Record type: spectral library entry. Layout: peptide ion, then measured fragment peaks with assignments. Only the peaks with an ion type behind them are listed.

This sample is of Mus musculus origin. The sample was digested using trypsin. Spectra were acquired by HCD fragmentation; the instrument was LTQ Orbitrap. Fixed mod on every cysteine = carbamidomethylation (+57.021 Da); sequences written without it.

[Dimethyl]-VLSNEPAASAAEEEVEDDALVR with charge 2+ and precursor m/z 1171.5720
{175.119, 316} (y1+)
{213.194, 98} (a2+)
{240.133, 106} (internal-PAA)
{241.190, 255} (b2+)
{257.160, 110} (y2-NH3+)
{328.223, 133} (b3+)
{331.128, 72} (internal-SNE)
{387.272, 75} (y3+)
{398.205, 68} (internal-PAASA)
{442.267, 182} (b4+)
{458.308, 1000} (y4+)
{543.314, 113} (a5+)
{571.312, 436} (b5+)
{573.337, 601} (y5+)
{688.365, 184} (y6+)
{739.404, 74} (b7+)
{817.400, 92} (y7+)
{916.471, 219} (y8+)
{1045.514, 209} (y9+)
{1174.563, 104} (y10+)
{1286.597, 80} (y11-NH3+)
{1303.607, 125} (y11+)
{1374.625, 231} (y12+)
{1445.672, 127} (y13+)
{1532.711, 182} (y14+)
{1533.710, 244} (y14+ iso1)
{1674.765, 69} (y16+)
{1675.780, 93} (y16+ iso1)
{1771.851, 383} (y17+)
Estimated confidence: highly likely, 90%